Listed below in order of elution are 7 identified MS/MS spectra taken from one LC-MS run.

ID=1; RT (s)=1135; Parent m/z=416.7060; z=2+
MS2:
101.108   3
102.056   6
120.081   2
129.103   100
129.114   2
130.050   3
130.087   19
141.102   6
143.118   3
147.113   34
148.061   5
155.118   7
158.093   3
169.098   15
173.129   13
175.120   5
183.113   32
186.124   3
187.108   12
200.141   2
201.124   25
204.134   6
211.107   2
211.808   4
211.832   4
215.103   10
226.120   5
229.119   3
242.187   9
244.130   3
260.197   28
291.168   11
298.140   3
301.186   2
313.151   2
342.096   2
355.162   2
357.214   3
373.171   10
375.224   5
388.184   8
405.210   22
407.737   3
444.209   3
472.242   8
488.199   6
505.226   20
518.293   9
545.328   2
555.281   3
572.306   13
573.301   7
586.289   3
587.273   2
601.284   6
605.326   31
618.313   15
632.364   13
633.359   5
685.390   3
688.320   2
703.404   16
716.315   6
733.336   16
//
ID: VDIKDNE (highly likely, 90%)
Fragment assignments:
- 101.108: Imm-K
- 102.056: Imm-E
- 130.050: y1-H2O
- 148.061: y1
- 187.108: a2
- 215.103: b2
- 488.199: y4-NH3
- 505.226: y4
- 601.284: y5-NH3
- 618.313: y5
- 716.315: y6-NH3
- 733.336: y6
Probable second peptide in the scan: KASGIDLK, charge 2, m/z 416.25; its peaks: y1 147.113, b2 200.141, y2 260.197, y3 375.224, y5 545.328, b6 572.306, y6 632.364, b7 685.390, y7 703.404

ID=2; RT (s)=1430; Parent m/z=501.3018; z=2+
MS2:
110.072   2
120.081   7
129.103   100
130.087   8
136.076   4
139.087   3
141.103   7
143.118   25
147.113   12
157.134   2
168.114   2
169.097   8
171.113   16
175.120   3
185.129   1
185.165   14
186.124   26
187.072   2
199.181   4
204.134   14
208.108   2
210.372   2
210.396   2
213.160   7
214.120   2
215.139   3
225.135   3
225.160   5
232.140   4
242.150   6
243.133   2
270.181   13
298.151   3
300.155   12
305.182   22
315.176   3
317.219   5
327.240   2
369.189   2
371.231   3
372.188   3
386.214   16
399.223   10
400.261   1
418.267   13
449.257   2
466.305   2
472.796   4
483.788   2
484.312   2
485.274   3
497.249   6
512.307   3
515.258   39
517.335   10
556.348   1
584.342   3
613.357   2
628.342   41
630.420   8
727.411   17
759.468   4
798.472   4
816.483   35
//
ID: GKGEIVLTGK (almost certain, 99%)
Fragment assignments:
- 129.103: y1-H2O
- 130.087: y1-NH3
- 147.113: y1
- 168.114: b2-H2O
- 169.097: b2-NH3
- 186.124: b2
- 204.134: y2
- 225.135: b3-H2O
- 300.155: int. GEI
- 305.182: y3
- 371.231: y7-H2O++
- 372.188: b4
- 399.223: int. GEIV
- 418.267: y4
- 472.796: y9++
- 485.274: b5
- 517.335: y5
- 556.348: a6
- 584.342: b6
- 630.420: y6
- 759.468: y7
- 798.472: b8
- 816.483: y8

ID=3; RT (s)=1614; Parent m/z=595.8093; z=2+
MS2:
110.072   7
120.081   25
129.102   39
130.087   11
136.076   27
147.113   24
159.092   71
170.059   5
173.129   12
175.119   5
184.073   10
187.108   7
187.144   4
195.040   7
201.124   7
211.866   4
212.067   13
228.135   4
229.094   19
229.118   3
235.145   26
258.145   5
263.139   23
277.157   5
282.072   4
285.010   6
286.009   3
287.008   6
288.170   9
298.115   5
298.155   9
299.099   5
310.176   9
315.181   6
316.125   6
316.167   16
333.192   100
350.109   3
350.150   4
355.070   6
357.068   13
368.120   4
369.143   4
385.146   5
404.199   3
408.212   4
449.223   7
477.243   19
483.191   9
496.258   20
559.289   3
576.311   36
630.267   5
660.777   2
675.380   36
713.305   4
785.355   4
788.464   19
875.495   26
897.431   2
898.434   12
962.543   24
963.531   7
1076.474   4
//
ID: NNSSLVVTNSR (almost certain, 99%)
Fragment assignments:
- 175.119: y1
- 212.067: b2-NH3
- 229.094: b2
- 298.115: b3-H2O
- 299.099: b3-NH3
- 316.125: b3
- 385.146: b4-H2O
- 477.243: y4
- 559.289: y5-NH3
- 576.311: y5
- 675.380: y6
- 788.464: y7
- 875.495: y8

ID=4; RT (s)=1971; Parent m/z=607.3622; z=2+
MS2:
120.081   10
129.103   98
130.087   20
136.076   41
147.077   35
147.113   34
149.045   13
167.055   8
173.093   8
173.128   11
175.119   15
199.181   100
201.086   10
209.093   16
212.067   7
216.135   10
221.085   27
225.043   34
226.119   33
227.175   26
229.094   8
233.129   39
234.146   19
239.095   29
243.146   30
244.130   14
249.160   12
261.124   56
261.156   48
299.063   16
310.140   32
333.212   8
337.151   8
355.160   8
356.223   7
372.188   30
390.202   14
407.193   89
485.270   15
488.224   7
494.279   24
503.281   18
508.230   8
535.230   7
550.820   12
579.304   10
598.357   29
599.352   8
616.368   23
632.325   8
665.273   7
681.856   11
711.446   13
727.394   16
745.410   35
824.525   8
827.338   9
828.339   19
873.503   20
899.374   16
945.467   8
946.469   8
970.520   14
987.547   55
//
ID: LINKELIENK (almost certain, 99%)
Fragment assignments:
- 129.103: y1-H2O
- 130.087: y1-NH3
- 147.113: y1
- 199.181: a2
- 227.175: b2
- 243.146: y2-H2O
- 244.130: y2-NH3
- 261.156: y2
- 356.223: b6++
- 372.188: y3-H2O
- 390.202: y3
- 485.270: y4-H2O
- 494.279: y8++
- 503.281: y4
- 550.820: y9++
- 598.357: b5
- 616.368: y5
- 711.446: b6
- 727.394: y6-H2O
- 745.410: y6
- 824.525: b7
- 873.503: y7
- 970.520: y8-NH3
- 987.547: y8

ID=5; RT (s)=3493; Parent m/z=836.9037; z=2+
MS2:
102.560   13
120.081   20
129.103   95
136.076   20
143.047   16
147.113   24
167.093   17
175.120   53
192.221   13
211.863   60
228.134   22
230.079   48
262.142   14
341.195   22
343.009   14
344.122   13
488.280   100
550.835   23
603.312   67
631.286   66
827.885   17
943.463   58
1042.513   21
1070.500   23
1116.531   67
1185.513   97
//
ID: [-17.0265]-QFRTDVPAGDDALER (highly likely, 90%)
Fragment assignments:
- 120.081: Imm-F
- 175.120: y1
- 488.280: y4
- 603.312: y5
- 631.286: b5
- 827.885: prec-H2O++
- 943.463: y9
- 1042.513: y10
- 1070.500: b10
- 1185.513: b11

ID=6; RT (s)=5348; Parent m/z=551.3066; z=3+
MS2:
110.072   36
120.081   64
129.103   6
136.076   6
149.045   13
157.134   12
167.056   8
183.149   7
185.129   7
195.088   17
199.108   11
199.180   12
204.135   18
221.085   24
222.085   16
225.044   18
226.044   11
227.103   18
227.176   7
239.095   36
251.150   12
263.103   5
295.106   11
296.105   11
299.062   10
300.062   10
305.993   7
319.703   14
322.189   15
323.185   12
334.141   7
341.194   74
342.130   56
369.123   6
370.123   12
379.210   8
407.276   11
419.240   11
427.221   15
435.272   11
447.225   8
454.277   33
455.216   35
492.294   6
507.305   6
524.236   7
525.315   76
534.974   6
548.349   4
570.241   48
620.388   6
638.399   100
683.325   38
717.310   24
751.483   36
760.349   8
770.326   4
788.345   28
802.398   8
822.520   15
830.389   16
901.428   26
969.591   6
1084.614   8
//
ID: IPEDIDFAILALHGK (almost certain, 99%)
Fragment assignments:
- 110.072: Imm-H
- 120.081: Imm-F
- 129.103: y1-H2O
- 157.134: int. AI-CO
- 183.149: a2
- 185.129: int. AI
- 195.088: int. HG
- 199.108: int. PE-CO
- 199.180: int. IL-CO
- 204.135: y2
- 227.103: int. PE
- 227.176: int. IL
- 251.150: int. LH
- 263.103: int. DF
- 319.703: y6++
- 322.189: int. ALH
- 323.185: y3-H2O
- 334.141: int. DFA
- 341.194: y3
- 342.130: int. PED
- 379.210: int. ALHG
- 427.221: a4
- 435.272: int. LALH
- 447.225: int. IDFA
- 454.277: y4
- 455.216: b4
- 525.315: y5
- 570.241: int. PEDID
- 638.399: y6
- 683.325: b6
- 717.310: int. PEDIDF
- 751.483: y7
- 802.398: a7
- 822.520: y8
- 830.389: b7
- 901.428: b8
- 969.591: y9
- 1084.614: y10

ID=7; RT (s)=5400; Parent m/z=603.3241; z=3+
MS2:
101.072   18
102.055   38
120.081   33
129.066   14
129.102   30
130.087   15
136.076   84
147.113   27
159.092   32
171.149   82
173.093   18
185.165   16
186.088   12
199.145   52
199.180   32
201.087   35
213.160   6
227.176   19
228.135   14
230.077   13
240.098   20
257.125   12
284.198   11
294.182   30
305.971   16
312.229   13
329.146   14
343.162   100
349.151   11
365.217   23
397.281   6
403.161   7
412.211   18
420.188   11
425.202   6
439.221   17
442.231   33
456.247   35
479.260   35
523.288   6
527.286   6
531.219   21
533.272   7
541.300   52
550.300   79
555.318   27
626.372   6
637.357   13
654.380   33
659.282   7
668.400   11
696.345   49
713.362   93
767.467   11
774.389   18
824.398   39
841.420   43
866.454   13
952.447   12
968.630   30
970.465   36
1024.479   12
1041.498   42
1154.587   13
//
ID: VVINDLLAEQYANAFK (almost certain, 99%)
Fragment assignments:
- 101.072: Imm-Q
- 102.055: Imm-E
- 120.081: Imm-F
- 129.102: y1-H2O
- 130.087: y1-NH3
- 136.076: Imm-Y
- 147.113: y1
- 171.149: a2
- 173.093: int. AE-CO
- 185.165: int. VI-CO
- 186.088: int. AN
- 199.145: b2
- 199.180: int. LL-CO
- 201.087: int. AE
- 213.160: int. VI
- 227.176: int. LL
- 228.135: int. IN
- 230.077: int. ND
- 257.125: int. ANA
- 294.182: y2
- 312.229: b3
- 329.146: int. AEQ
- 343.162: int. IND
- 349.151: int. YAN
- 365.217: y3
- 420.188: int. YANA
- 442.231: int. VIND
- 456.247: int. INDL
- 479.260: y4
- 523.288: b5-H2O
- 533.272: y5-NH3
- 541.300: b5
- 550.300: y5
- 637.357: b6-NH3
- 654.380: b6
- 696.345: y6-NH3
- 713.362: y6
- 767.467: b7
- 824.398: y7-NH3
- 841.420: y7
- 952.447: y8-H2O
- 970.465: y8
- 1024.479: y9-NH3
- 1041.498: y9
- 1154.587: y10

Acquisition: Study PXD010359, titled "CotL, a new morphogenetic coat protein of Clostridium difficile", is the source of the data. The origin of the sample is Clostridioides difficile 630. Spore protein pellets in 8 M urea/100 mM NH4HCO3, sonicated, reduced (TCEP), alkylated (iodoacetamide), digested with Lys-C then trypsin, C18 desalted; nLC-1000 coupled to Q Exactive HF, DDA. Conditions of this sample: strain: 630; material: spores; extract: total spore proteins, urea 8 M. Proteolysis was carried out with trypsin. Mass spectrometer: Q Exactive HF. Fragmentation method: HCD.